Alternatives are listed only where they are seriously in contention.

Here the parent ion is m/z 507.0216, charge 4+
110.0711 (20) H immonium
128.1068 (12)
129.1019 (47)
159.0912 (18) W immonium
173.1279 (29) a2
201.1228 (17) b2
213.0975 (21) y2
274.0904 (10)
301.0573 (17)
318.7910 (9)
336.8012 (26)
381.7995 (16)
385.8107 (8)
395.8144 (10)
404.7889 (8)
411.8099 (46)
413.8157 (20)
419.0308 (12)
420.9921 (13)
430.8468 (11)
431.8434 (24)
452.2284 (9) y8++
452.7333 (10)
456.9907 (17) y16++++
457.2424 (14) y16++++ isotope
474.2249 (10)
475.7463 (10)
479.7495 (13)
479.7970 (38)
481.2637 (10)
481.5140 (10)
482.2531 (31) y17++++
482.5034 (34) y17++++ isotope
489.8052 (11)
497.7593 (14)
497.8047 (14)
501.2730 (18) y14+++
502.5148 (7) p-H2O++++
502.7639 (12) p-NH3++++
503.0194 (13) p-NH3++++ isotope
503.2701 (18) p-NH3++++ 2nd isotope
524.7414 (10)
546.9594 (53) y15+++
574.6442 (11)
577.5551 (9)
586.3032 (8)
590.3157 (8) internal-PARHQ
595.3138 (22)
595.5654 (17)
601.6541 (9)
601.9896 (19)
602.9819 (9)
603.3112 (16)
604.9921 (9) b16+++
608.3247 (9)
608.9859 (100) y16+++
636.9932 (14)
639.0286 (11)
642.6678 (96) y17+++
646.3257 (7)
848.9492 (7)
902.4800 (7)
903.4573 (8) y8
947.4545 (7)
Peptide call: VTWHKRGGSLPARHQTHG
ID confidence: very likely, 90%
Close rivals: none close
Modified residues: none
Formula: C88H137N33O23
Theoretical neutral mass: 2024.0565 Da
Cleavages seen: 6 of 17
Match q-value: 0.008
Protein's organism: Homo sapiens
Stretches of unproven order: K5-L10, P11-T16, H17-G18

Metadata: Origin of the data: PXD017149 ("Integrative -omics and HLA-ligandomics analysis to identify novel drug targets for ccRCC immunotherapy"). Sampled organism(s): Homo sapiens. Recorded for this sample: material: tumor tissue; clinical group: clear cell renal cell carcinoma; extract: HLA class II peptides (Tü39 and L243 immunoprecipitation). Peptides analyzed as is, no protease digest. The fragmentation method was HCD, and the measurements were made on LTQ Orbitrap.